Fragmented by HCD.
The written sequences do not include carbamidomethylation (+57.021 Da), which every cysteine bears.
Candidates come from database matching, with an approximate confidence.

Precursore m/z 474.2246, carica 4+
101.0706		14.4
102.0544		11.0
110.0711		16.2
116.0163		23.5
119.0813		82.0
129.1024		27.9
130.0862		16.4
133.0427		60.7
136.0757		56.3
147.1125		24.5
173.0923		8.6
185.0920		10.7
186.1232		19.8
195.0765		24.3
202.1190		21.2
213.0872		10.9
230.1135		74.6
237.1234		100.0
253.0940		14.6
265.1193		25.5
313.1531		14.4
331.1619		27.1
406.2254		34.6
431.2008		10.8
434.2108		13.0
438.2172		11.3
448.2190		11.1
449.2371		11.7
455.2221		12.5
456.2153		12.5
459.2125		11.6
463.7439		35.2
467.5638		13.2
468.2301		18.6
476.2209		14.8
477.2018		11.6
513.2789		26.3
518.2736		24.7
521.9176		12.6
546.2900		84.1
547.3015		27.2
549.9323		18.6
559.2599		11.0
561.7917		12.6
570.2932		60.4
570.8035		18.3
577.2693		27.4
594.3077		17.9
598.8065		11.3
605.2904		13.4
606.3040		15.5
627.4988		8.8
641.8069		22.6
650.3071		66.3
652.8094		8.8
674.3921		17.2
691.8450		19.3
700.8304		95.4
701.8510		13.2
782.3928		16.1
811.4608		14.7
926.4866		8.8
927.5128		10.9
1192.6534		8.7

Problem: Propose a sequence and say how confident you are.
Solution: TQTYTCNVN[Deamidated]HKPSNTK - 95%

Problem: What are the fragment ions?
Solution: 147.1125 is y1 | 449.2371 is y4 | 546.2900 is y5 | 674.3921 is y6 | 406.2254 is y7^2+ | 926.4866 is y8 | 463.7439 is y8^2+ | 513.2789 is y9^2+ | 570.2932 is y10^2+ | 650.3071 is y11^2+ | 700.8304 is y12^2+ | 467.5638 is y12^3+ | 521.9176 is y13^3+ | 230.1135 is b2 | 331.1619 is b3 | 129.1024 is y1-18 | 130.0862 is y1-17 | 173.0923 is y3-17^2+ | 455.2221 is y8-17^2+ | 561.7917 is y10-17^2+ | 641.8069 is y11-17^2+ | 213.0872 is b2-17 | 313.1531 is b3-18 | 476.2209 is b4-18 | 477.2018 is b4-17 | 577.2693 is b5-18 | 202.1190 is a2 | 185.0920 is int PS | 237.1234 is int TY-28 | 253.0940 is int N[Deamidated]H | 265.1193 is int TY | 101.0706 is imm. Q | 110.0711 is imm. H | 133.0427 is imm. C(cam) | 136.0757 is imm. Y

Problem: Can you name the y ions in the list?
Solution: y1, y4, y5, y6, y7, y8, y9, y10, y11, y12 and y13.

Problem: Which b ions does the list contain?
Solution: b2 and b3.

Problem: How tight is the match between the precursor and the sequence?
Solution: Referenced to the computed m/z of 474.2244, the error is +0.3 ppm.